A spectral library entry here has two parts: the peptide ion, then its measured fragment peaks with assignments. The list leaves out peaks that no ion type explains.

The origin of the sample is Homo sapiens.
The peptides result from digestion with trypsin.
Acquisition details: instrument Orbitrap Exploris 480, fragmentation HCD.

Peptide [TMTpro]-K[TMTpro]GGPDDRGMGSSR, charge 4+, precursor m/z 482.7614
112.087, 25 = imm R-NH3
157.109, 9 = y(1)-H2O
158.093, 23 = y(1)-NH3
175.119, 100 = y(1)
212.103, 5 = GGP internal
305.214, 14 = intact tag
375.688, 21 = y(7)(2+)
406.202, 12 = y(4)
426.283, 8 = b(3)(2+)
433.201, 52 = y(8)(2+)
537.244, 5 = y(5)
594.265, 23 = y(6)
596.264, 4 = y(12)(2+)
750.367, 6 = y(7)
1174.491, 8 = y(12)-NH3
Match confidence: near certain, 99%

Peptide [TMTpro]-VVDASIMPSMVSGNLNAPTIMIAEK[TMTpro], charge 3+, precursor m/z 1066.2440
171.113, 9 = PT-CO internal
181.098, 19 = PT-H2O internal
185.092, 9 = PS internal
199.108, 11 = PT internal
201.123, 9 = SI internal
259.104, 12 = SGN internal
270.145, 10 = APT internal
294.182, 14 = PTI-H2O internal
298.122, 19 = MPS-H2O internal
305.215, 24 = intact tag
312.192, 13 = PTI internal
316.133, 31 = MPS internal
376.288, 10 = a(1)
404.283, 53 = b(1)
415.201, 12 = PSMV internal
443.232, 11 = PTIM internal
451.320, 85 = y(1)
503.352, 23 = b(2)
580.361, 40 = y(2)
618.378, 46 = b(3)
651.399, 64 = y(3)
689.417, 26 = b(4)
758.437, 26 = b(5)-H2O
764.482, 34 = y(4)
776.447, 91 = b(5)
861.535, 13 = a(6)
871.524, 44 = b(6)-H2O
889.530, 78 = b(6)
895.522, 39 = y(5)
1020.572, 100 = b(7)
1206.711, 30 = y(8)
Match confidence: near certain, 99%